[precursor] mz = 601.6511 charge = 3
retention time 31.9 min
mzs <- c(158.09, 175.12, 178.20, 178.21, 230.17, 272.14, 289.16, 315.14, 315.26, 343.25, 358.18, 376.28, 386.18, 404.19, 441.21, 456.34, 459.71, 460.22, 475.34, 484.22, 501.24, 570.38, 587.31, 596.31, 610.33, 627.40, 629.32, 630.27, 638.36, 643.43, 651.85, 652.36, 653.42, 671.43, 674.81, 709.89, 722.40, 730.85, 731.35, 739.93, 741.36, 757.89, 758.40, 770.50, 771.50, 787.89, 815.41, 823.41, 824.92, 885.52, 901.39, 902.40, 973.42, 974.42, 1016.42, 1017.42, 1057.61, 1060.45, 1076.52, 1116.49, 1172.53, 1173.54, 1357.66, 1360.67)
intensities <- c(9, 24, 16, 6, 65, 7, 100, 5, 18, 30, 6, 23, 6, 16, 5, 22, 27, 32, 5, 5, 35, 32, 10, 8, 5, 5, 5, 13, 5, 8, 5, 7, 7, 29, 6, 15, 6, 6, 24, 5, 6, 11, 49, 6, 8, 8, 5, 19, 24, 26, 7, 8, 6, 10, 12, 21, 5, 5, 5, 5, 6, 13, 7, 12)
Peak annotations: 158.09 [y1-NH3], 175.12 [y1], 230.17 [whole tag], 272.14 [y3-NH3], 289.16 [y3], 315.26 [a1], 343.25 [b1], 386.18 [y4-H2O], 404.19 [y4], 456.34 [b2], 459.71 [y8++], 484.22 [y5-NH3], 501.24 [y5], 570.38 [b3], 643.43 [a4], 651.85 [b9++], 652.36 [b9++ isotope], 653.42 [b4-H2O], 671.43 [b4], 730.85 [y13++], 741.36 [y7-NH3], 757.89 [b11++], 758.40 [y7], 770.50 [b5], 885.52 [b6], 901.39 [y8-NH3], 1016.42 [y9-NH3]
First choice: [TMT6plex]-ILNTVDC[Carbamidomethyl]TRPN[Deamidated]GGR
Confidence in the match: 0.99
Other possibilities: n/a
Elemental formula: C71[13C]4H128N23[15N]O25S; Precursor mass error: +0.4 ppm; Cleavages seen: 11 of 13; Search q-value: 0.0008

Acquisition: The origin of the sample is Mus musculus. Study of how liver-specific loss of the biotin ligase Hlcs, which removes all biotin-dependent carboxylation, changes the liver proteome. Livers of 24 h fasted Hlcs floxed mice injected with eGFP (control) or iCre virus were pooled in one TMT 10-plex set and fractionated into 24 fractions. Sample conditions: run type: fraction series; material: liver; genotype: Hlcs floxed; time: 24 h fasted; tmt mix: eGFP-injected control and iCre-injected Hlcs liver knockout; fraction: 2. The digesting enzyme was trypsin. How were the spectra acquired? On Orbitrap Fusion Lumos, using HCD.